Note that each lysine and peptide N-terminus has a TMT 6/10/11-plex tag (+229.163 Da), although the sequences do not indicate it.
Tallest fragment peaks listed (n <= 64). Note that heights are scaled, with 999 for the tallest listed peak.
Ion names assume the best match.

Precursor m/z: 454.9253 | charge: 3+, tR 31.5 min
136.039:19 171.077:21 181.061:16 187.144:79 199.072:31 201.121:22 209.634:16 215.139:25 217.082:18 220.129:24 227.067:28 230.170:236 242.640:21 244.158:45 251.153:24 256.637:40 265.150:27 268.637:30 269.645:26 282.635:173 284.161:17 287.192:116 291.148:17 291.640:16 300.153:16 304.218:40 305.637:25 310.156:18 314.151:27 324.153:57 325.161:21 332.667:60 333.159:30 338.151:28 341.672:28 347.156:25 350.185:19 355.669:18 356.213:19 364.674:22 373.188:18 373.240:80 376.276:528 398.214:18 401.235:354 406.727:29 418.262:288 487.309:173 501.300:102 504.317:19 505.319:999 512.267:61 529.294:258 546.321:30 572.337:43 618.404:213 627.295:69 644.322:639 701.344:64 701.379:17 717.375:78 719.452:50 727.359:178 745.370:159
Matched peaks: TI-CO internal (187.14); DT-H2O internal (199.07); TI internal (215.14); DT internal (217.08); tag ion (230.17); y2-H2O^2+ (244.16); b1 (287.19); a2 (373.24); y1 (376.28); b2 (401.24); y2-H2O (487.31); a3 (501.30); y2 (505.32); b3-NH3 (512.27); b3 (529.29); y3 (618.40); b4-NH3 (627.30); b4 (644.32); a5 (717.38); y4 (719.45); b5-H2O (727.36); b5 (745.37)
Shortlist: {"GNQDTIEK": "firm, 99%"}
PTMs: only the fixed ones
Calculated mass: 1361.7556 Da
Explained intensity: 75%
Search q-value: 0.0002
Protein match: Malate dehydrogenase, mitochondrial (Mdh2, Q9VEB1)
Species: Drosophila melanogaster
Precursor neutral mass: 1361.754 Da
Order not fixed by the main ion series: none

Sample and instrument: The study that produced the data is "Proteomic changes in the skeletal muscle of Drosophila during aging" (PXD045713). The biological source of the sample is Drosophila melanogaster. Cleaved with trypsin. Acquired on Orbitrap Fusion with HCD.